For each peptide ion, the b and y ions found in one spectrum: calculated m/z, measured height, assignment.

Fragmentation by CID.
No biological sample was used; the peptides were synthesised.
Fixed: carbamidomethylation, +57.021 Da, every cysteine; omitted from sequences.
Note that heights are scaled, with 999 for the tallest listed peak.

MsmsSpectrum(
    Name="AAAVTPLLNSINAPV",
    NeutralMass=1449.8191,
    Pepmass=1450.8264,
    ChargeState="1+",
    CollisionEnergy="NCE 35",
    peak_list={714.378: (10, "y7"), 737.456: (40, "b8"), 827.462: (10, "y8"), 851.499: (40, "b9"), 938.531: (30, "b10"), 1037.599: (120, "y10"), 1051.615: (70, "b11"), 1138.647: (60, "y11"), 1165.658: (90, "b12"), 1236.695: (999, "b13"), 1237.715: (140, "y12"), 1308.752: (10, "y13"), 1333.747: (20, "b14")}
)

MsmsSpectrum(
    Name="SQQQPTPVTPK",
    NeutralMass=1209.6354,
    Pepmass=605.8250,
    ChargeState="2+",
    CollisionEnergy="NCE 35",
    peak_list={216.098: (100, "b2"), 244.166: (120, "y2"), 344.156: (110, "b3"), 345.213: (280, "y3"), 370.221: (20, "y7++"), 444.282: (10, "y4"), 472.215: (400, "b4"), 498.280: (280, "y9++"), 541.334: (260, "y5"), 569.268: (20, "b5"), 642.382: (30, "y6"), 670.315: (120, "b6"), 739.435: (999, "y7"), 866.437: (260, "b8"), 867.493: (260, "y8"), 967.484: (210, "b9"), 995.552: (170, "y9")}
)

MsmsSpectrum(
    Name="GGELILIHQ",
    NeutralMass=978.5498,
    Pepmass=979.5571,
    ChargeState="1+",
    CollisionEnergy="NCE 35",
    peak_list={284.135: (70, "y2"), 357.177: (30, "b4"), 397.219: (90, "y3"), 470.261: (70, "b5"), 510.303: (130, "y4"), 583.345: (270, "b6"), 623.388: (40, "y5"), 696.429: (290, "b7"), 736.472: (120, "y6"), 833.488: (999, "b8"), 865.514: (30, "y7"), 922.536: (20, "y8")}
)

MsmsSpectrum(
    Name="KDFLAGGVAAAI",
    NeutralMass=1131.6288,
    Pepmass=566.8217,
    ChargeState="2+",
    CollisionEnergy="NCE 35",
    peak_list={203.139: (190, "y2"), 244.129: (20, "b2"), 274.176: (50, "y3"), 345.213: (100, "y4"), 391.198: (30, "b3"), 430.237: (30, "b9++"), 444.282: (70, "y5"), 465.756: (280, "b10++"), 501.303: (999, "y6"), 504.282: (220, "b4"), 558.325: (200, "y7"), 575.319: (230, "b5"), 629.362: (160, "y8"), 632.340: (50, "b6"), 689.362: (40, "b7"), 742.446: (30, "y9"), 788.430: (240, "b8"), 859.467: (200, "b9"), 889.514: (40, "y10"), 930.504: (529, "b10"), 1001.541: (420, "b11")}
)

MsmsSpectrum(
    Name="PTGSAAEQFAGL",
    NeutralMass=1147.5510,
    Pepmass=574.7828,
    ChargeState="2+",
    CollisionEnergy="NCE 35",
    peak_list={189.123: (250, "y2"), 199.108: (20, "b2"), 256.129: (20, "b3"), 260.160: (150, "y3"), 343.161: (70, "b4"), 407.229: (490, "y4"), 414.198: (90, "b5"), 485.235: (549, "b6"), 535.287: (909, "y5"), 614.278: (879, "b7"), 664.330: (470, "y6"), 735.367: (130, "y7"), 742.337: (599, "b8"), 806.404: (60, "y8"), 889.405: (400, "b9"), 893.436: (30, "y9"), 950.458: (20, "y10"), 960.442: (999, "b10"), 1017.464: (500, "b11")}
)

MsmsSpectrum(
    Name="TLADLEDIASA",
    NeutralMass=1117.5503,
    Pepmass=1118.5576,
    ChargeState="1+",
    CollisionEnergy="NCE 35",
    peak_list={401.203: (10, "b4"), 514.287: (40, "b5"), 605.278: (20, "y6"), 643.330: (100, "b6"), 718.362: (30, "y7"), 758.357: (310, "b7"), 833.389: (30, "y8"), 871.441: (999, "b8"), 904.426: (50, "y9"), 942.478: (929, "b9"), 1029.510: (689, "b10")}
)

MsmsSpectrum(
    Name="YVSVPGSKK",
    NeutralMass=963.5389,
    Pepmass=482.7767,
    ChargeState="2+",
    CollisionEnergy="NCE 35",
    peak_list={258.661: (20, "y5++"), 263.139: (270, "b2"), 350.171: (70, "b3"), 351.711: (50, "y7++"), 401.245: (30, "y8++"), 419.261: (20, "y4"), 449.239: (20, "b4"), 516.314: (500, "y5"), 615.382: (60, "y6"), 702.414: (999, "y7"), 801.483: (20, "y8"), 818.441: (10, "b8")}
)

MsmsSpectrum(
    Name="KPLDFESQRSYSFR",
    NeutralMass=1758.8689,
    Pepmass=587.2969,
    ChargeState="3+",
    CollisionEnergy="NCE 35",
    peak_list={226.155: (20, "b2"), 322.187: (10, "y2"), 454.266: (40, "b4"), 515.757: (50, "y8++"), 551.288: (20, "b9++"), 572.283: (10, "y4"), 580.278: (20, "y9++"), 653.812: (220, "y10++"), 659.315: (20, "y5"), 711.326: (190, "y11++"), 730.377: (30, "b6"), 767.868: (210, "y12++"), 793.386: (20, "b13++"), 816.394: (999, "y13++"), 817.409: (260, "b7")}
)

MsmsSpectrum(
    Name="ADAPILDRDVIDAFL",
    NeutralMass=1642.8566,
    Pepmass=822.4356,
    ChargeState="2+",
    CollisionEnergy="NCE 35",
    peak_list={279.170: (60, "y2"), 465.234: (30, "y4"), 484.246: (40, "b9++"), 578.318: (40, "y5"), 581.329: (20, "b6"), 590.322: (30, "b11++"), 647.836: (150, "b12++"), 677.387: (10, "y6"), 683.354: (450, "b13++"), 693.885: (60, "y12++"), 729.404: (50, "y13++"), 756.888: (999, "b14++"), 852.457: (20, "b8"), 948.515: (10, "y8"), 967.484: (10, "b9"), 1063.542: (20, "y9"), 1066.553: (120, "b10"), 1176.626: (20, "y10"), 1179.637: (220, "b11"), 1294.664: (60, "b12"), 1365.701: (160, "b13")}
)

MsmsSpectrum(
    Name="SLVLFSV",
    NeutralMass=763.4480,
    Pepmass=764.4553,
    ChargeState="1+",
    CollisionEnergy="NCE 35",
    peak_list={300.192: (160, "b3"), 352.187: (50, "y3"), 413.276: (270, "b4"), 465.271: (170, "y4"), 560.344: (999, "b5"), 564.339: (110, "y5"), 647.376: (699, "b6")}
)

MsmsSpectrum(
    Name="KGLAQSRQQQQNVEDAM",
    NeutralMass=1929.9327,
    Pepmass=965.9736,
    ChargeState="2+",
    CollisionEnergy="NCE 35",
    peak_list={370.245: (10, "b4"), 498.303: (10, "b5"), 563.310: (10, "b10++"), 585.336: (10, "b6"), 627.339: (40, "b11++"), 678.276: (20, "y6"), 684.361: (110, "b12++"), 717.326: (20, "y12++"), 733.895: (140, "b13++"), 741.437: (50, "b7"), 781.355: (30, "y13++"), 798.416: (240, "b14++"), 806.335: (20, "y7"), 855.930: (999, "b15++"), 869.495: (70, "b8"), 873.415: (20, "y15++"), 891.448: (350, "b16++"), 901.926: (40, "y16++"), 934.393: (60, "y8"), 997.554: (90, "b9"), 1125.612: (100, "b10"), 1253.671: (80, "b11"), 1346.612: (20, "y11"), 1367.714: (20, "b12"), 1433.644: (30, "y12"), 1561.702: (10, "y13"), 1632.740: (10, "y14")}
)